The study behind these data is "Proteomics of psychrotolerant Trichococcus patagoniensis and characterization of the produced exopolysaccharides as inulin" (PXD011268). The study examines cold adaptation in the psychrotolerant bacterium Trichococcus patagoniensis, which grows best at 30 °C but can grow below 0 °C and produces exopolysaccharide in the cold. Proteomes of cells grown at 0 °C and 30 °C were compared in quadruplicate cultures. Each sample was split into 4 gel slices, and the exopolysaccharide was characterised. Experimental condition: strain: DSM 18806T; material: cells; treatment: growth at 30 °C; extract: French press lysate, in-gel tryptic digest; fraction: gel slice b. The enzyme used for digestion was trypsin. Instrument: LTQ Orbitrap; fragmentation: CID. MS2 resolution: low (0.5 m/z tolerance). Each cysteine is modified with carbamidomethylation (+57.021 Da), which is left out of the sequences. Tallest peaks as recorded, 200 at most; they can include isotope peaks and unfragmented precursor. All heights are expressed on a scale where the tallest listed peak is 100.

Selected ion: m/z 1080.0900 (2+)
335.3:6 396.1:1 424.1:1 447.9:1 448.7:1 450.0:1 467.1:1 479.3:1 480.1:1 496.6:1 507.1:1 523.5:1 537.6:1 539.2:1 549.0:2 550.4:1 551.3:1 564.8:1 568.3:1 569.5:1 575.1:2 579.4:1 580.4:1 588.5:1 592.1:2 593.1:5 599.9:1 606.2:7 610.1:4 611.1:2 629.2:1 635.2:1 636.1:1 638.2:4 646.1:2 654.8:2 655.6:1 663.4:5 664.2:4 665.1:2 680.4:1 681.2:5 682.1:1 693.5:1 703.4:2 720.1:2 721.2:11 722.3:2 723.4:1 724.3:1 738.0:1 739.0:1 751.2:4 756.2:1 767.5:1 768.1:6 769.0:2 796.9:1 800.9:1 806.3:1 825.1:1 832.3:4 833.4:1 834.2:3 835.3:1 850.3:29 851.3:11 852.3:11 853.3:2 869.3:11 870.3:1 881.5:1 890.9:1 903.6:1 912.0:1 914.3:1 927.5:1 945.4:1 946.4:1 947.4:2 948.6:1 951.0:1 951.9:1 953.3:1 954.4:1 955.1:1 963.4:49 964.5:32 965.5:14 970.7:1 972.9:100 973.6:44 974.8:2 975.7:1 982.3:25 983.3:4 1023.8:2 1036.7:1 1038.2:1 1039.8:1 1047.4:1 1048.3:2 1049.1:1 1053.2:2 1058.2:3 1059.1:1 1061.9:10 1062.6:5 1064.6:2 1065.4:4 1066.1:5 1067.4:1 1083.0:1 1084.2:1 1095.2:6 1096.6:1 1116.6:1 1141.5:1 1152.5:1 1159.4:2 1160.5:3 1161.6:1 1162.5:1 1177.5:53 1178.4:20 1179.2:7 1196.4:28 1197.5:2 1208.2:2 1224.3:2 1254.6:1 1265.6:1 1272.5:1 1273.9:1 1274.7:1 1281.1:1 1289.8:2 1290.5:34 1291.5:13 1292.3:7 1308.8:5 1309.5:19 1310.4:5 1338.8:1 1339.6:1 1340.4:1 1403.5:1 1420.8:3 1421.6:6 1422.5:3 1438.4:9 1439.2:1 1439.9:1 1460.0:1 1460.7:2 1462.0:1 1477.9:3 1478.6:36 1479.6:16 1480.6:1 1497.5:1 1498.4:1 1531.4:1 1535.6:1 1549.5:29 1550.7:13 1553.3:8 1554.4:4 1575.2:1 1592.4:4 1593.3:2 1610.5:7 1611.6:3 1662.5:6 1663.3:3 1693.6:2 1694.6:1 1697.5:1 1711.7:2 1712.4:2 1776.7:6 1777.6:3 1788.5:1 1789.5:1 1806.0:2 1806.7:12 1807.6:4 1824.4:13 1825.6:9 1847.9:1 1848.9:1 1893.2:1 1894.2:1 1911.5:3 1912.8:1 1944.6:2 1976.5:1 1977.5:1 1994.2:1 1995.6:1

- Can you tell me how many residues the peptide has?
  Length: 21 residues.

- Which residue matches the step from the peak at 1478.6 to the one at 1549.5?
  The observed gap, 70.9, agrees with the residue mass of alanine (A), 71.0.

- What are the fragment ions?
  972.9  y19++
1177.5  y11
963.4  y9
1478.6  y14
1290.5  y12
964.5  y9 isotope
1549.5  y15
850.3  y8
1196.4  b12
982.3  b10
1178.4  y11 isotope
1309.5  b13
1479.6  y14 isotope
1291.5  y12 isotope
1550.7  y15 isotope
1806.7  b18-H2O
869.3  b9
852.3  b9-NH3
721.2  y7 or b8-NH3
606.2  y6
1776.7  y17
681.2  b7
1310.4  b13 isotope
593.1  b6-NH3
1065.4  b11-H2O
983.3  b10 isotope
1807.6  b18-H2O isotope
610.1  b6
664.2  b7-NH3
1160.5  y11-NH3
1777.6  y17 isotope
1711.7  b17
720.1  b8-H2O
549.0  y5
592.1  b6-H2O
611.1  b6 isotope
1197.5  b12 isotope
853.3  b9-NH3 isotope
665.1  b7-NH3 isotope
870.3  b9 isotope
1161.6  y11-NH3 isotope
682.1  b7 isotope

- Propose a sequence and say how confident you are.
  LTPANLAGMITLIEDGTISTK [0.99]

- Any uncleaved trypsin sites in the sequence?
  No missed sites.